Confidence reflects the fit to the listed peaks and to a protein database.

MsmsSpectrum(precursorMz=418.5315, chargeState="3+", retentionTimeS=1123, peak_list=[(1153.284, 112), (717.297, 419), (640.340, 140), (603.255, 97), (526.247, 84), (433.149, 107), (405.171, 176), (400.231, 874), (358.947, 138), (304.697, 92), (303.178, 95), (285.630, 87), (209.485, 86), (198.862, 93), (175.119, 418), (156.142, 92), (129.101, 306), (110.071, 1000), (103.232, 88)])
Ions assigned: 175.119 [y1+ +R], 303.178 [y2+ +Q], 400.231 [y3+ +P], 603.255 [b5+], 717.297 [b6+ +N], 110.071 [imm H]
Likeliest peptide: MRADENHPQR
Probability correct: 99%
Alternative assignments: none
Modified residues: none; Molecular formula: C49H80N20O17S; Mass error: -0.3 ppm; Bond coverage: 5 of 9; Protein's organism: Homo sapiens

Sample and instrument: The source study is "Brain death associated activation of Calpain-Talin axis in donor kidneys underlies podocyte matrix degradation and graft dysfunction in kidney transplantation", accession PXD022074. Species of origin: Homo sapiens. Experimental condition: run type: fraction series; material: kidney cortex biopsy, pooled; fraction: gel slice 05. Proteins were cut into peptides with trypsin. The data come from Q Exactive HF.